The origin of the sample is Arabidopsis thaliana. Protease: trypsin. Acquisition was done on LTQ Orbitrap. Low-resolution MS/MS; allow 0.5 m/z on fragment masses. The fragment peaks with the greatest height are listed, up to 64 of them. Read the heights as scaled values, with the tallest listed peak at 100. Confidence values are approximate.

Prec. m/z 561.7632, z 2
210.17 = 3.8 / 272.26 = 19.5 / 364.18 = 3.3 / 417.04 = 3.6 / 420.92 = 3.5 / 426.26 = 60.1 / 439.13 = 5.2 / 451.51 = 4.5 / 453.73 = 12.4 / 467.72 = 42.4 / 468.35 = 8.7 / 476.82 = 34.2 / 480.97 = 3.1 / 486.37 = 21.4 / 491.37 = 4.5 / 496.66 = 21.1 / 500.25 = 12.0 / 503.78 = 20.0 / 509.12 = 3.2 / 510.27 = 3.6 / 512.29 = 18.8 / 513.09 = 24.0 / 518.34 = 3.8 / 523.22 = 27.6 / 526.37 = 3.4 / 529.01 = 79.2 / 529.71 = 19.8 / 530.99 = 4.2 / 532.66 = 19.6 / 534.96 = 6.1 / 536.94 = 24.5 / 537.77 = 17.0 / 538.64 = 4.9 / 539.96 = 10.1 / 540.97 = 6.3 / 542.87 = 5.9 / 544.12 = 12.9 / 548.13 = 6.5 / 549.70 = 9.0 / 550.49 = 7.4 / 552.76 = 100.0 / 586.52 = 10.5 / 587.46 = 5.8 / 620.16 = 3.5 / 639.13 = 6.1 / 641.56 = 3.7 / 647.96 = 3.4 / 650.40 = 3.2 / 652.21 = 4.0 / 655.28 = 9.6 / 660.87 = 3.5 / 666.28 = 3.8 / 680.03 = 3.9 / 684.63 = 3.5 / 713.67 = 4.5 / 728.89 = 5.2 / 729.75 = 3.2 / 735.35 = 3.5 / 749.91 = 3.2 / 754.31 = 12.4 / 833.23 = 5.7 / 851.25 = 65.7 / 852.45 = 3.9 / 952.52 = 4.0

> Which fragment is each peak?
439.13: y3 | 655.28: y5 | 754.31: y6 | 851.25: y7 | 426.26: y7++ | 952.52: y8 | 476.82: y8++ | 468.35: b5 | 666.28: b7-H2O | 272.26: y2 or b3 | 513.09: prec-H3PO4++ | 552.76: prec-H2O++ | 852.45: y7 13C

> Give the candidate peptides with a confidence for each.
GLTPVSES(+79.97)PR
Assignment confidence: confident
Other candidates: -

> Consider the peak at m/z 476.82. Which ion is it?
Ion: y8++. m/z: 476.82. Corresponds to the last 8 residues (TPVSESPR), charge 2+.

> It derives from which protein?
Mechanosensitive ion channel protein 6 (MSL6, Q9SYM1), residues 117 to 126.

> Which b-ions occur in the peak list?
b5.